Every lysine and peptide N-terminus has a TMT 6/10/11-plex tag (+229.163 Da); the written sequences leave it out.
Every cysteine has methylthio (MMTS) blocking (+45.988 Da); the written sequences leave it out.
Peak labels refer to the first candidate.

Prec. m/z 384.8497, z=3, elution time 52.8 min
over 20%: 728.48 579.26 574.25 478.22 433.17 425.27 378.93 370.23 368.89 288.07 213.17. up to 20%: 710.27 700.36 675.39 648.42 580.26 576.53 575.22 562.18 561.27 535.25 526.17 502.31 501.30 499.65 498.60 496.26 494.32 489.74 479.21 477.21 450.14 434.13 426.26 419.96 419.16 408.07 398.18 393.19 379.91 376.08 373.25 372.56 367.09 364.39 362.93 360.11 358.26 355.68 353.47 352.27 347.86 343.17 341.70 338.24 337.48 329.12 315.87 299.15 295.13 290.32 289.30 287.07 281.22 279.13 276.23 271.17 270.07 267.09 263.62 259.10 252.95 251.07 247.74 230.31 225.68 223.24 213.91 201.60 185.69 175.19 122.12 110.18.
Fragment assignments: y1 = 175.19, y2 = 288.07, y3 = 425.27, y3++ = 213.17, y4 = 574.25, y5 = 675.39, y5++ = 338.24, b2 = 478.22, b3 = 579.26, b4 = 728.48, b5++ = 433.17, b6++ = 489.74, b3-H2O = 561.27, imm. H = 110.18, y3 isotope = 426.26, b2 isotope = 479.21, b3-H2O isotope = 562.18, y4 isotope = 575.22, b3 isotope = 580.26
First choice: CVTCHLR [near certain]
Modified residues: only the fixed ones
Calculated monoisotopic mass: 1151.5275 Da
Intensity explained: 56%
Protein's organism: Homo sapiens
Neutral mass: 1151.527 Da

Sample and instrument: The sample analysed here came from Homo sapiens. Protease used: trypsin. For these measurements the instrument was Orbitrap Fusion and fragmentation was done by CID. Fragments were measured at unit resolution, so match them within 0.5 m/z.